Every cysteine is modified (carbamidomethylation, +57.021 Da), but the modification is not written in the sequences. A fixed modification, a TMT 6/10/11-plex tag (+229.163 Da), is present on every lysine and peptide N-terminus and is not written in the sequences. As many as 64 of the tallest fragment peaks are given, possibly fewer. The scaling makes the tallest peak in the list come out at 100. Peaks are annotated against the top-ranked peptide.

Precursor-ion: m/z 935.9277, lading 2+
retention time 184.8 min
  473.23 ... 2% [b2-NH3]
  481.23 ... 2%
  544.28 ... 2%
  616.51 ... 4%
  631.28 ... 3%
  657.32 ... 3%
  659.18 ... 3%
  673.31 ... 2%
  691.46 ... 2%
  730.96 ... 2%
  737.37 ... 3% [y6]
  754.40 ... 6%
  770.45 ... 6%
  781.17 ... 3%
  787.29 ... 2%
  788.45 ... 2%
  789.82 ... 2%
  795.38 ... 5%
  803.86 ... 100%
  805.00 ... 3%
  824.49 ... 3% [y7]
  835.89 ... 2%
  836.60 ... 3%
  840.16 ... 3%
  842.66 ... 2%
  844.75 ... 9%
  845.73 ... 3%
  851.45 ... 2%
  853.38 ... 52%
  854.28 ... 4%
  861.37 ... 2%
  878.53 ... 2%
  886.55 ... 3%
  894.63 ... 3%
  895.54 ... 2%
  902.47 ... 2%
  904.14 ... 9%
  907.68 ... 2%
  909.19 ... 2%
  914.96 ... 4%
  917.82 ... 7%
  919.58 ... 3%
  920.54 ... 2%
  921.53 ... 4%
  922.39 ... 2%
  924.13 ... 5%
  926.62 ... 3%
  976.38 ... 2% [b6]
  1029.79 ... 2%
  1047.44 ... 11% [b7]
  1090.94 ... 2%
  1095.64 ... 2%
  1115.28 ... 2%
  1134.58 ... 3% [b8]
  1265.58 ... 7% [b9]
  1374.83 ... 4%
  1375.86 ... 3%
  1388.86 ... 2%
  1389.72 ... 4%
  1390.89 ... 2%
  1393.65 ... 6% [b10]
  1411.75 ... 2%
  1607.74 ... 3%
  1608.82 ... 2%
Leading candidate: EMQENDASMQNVVF
Probability correct: 90%
PTMs: only the fixed ones | Chemical formula: C75[13C]4H124N19[15N]O28S2 | Monoisotopic mass: 1869.8440 Da | Mass error: -1.7 ppm | Explained intensity: 11% | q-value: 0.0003 | From protein: Cytochrome b-c1 complex subunit 1, mitochondrial (Uqcrc1, Q68FY0) | Measured neutral mass: 1869.841 Da | Cleavage: one end was not made by the enzyme

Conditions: The sample is from Rattus norvegicus. The peptides come from proteins digested with trypsin. Mass spectrometer Orbitrap Fusion Lumos, fragmentation CID. Fragments were measured at unit resolution, so match them within 0.5 m/z.